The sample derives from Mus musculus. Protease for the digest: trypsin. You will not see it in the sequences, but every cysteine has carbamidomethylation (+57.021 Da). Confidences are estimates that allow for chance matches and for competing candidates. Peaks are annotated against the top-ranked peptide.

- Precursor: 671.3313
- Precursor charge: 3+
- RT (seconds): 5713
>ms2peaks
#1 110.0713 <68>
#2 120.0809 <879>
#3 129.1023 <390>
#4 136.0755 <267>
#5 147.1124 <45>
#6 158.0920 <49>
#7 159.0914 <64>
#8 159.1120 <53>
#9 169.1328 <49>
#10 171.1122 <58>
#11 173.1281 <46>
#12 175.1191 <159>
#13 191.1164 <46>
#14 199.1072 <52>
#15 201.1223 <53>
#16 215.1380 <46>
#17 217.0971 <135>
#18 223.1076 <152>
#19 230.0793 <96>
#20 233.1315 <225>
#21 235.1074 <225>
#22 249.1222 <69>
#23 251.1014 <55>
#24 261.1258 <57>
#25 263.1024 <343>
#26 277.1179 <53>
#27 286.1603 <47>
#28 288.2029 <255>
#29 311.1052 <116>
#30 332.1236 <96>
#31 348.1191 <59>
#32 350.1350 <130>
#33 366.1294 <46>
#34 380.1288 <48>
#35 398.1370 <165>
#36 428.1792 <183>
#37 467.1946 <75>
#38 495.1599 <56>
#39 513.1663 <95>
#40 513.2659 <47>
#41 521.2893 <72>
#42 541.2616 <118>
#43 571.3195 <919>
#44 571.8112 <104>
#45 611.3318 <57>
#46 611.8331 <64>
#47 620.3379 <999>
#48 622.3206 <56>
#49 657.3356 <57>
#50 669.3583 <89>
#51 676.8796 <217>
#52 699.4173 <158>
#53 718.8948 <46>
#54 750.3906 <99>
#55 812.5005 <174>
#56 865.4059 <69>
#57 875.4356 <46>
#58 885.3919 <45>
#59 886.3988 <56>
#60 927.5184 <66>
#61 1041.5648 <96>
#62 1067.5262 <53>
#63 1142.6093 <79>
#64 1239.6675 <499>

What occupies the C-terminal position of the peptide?
Arginine (R)

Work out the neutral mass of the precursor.
Using (m/z − 1.00728) × 3, the mass is 2010.972 Da.

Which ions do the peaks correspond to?
  175.1191 y1 +R
  288.2029 y2 +L
  571.3195 y5 +PGE
  286.1603 y5++
  699.4173 y6 +K
  812.5005 y7 +L
  927.5184 y8 +D
  1041.5648 y9 +N
  521.2893 y9++
  1142.6093 y10 +T
  571.8112 y10++
  1239.6675 y11 +P
  620.3379 y11++
  676.8796 y12++ +I
  750.3906 y13++ +M(+15.99)
  875.4356 y15++ +SY
  263.1024 b2 +FD
  350.1350 b3 +S
  158.0920 y1-NH3
  611.3318 y11-H2O++
  611.8331 y11-NH3++
  332.1236 b3-H2O
  235.1074 a2
  171.1122 internal-PT-CO
  199.1072 internal-PT
  223.1076 internal-SY-CO
  230.0793 internal-ND
  233.1315 internal-M(+15.99)I-CO
  251.1014 internal-SY
  261.1258 internal-M(+15.99)I
  311.1052 internal-YM(+15.99)
  348.1191 internal-DSY-H2O
  366.1294 internal-DSY
  380.1288 internal-SYM(+15.99)-H2O
  398.1370 internal-SYM(+15.99)
  428.1792 internal-PTND
  513.1663 internal-DSYM(+15.99)
  541.2616 internal-PTNDL
  669.3583 internal-PTNDLK
  120.0809 imm F
  136.0755 imm Y

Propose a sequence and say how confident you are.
{"FDSYM(+15.99)IPTNDLKPGELR": 0.99}

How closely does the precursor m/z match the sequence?
With a calculated m/z of 671.3313, the error comes to 0.0 ppm.

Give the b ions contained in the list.
b2 and b3.

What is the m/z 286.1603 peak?
m/z 286.1603 is y5++: the last 5 residues (PGELR), charge 2+.